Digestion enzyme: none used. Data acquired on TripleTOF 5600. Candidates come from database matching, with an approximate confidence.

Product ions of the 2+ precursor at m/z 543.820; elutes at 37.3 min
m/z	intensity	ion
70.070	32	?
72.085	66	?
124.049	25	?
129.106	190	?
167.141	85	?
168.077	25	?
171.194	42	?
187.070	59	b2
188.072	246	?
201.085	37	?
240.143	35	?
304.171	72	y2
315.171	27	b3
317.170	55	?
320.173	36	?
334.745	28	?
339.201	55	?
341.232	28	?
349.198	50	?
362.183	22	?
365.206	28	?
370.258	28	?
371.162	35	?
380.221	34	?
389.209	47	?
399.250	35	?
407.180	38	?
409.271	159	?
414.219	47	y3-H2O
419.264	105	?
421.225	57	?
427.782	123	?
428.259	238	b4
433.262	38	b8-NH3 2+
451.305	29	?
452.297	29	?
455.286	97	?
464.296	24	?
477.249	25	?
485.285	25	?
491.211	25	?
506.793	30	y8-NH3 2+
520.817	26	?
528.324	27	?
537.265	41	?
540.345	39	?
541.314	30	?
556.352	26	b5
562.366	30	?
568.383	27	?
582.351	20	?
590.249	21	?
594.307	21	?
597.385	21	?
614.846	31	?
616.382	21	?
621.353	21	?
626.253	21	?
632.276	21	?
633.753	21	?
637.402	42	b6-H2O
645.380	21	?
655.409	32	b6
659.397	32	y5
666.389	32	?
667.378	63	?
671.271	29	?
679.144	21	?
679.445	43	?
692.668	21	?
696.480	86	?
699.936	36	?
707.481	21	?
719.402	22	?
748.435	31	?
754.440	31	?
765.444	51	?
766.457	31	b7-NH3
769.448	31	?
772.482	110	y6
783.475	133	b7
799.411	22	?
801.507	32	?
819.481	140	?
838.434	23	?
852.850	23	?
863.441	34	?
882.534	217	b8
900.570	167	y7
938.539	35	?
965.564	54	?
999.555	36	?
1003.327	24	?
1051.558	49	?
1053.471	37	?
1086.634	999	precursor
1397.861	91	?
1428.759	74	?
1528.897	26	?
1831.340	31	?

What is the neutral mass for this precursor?
Computed: 1085.625 Da. Method: (m/z − 1.00728) × 2.

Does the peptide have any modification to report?
No modifications to list.

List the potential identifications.
#1 GEKIKVQVW (confidence 99%)

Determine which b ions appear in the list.
b2, b3, b4, b5, b6, b7 and b8.